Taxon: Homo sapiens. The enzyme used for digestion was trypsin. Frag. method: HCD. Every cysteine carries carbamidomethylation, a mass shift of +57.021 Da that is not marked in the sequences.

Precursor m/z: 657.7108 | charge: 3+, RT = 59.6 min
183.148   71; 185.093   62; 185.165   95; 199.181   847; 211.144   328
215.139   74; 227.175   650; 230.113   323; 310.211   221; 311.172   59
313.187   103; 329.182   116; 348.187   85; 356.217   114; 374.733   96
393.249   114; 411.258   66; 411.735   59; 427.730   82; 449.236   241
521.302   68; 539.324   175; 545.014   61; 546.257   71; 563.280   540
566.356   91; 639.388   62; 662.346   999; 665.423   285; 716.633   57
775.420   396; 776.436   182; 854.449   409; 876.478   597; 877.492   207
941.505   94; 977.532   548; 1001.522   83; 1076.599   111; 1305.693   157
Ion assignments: {"internal-PL-CO": 183.15, "a2": 199.18, "internal-PL": 211.14, "internal-TL": 215.14, "b2": 227.18, "internal-TQ": 230.11, "internal-PLV": 310.21, "internal-VTQ-H2O": 311.17, "internal-VTQ": 329.18, "y3": 348.19, "b3": 356.22, "internal-PLVT": 411.26, "y4": 449.24, "y5-NH3": 546.26, "y5": 563.28, "b5": 566.36, "y6": 662.35, "b6": 665.42, "y7": 775.42, "y8": 876.48, "b8-NH3": 877.49, "y9": 977.53, "y10": 1076.60, "y12": 1305.69}
Match: LLEPLVTQVTTLVNTNSK selected as M+1
Certainty: high
Modified residues: none
Chemical formula: C87H152N22O29
Monoisotopic mass: 1969.1096 Da
Order not shown by the fragments: P4-L5, T7-Q8, N16-K18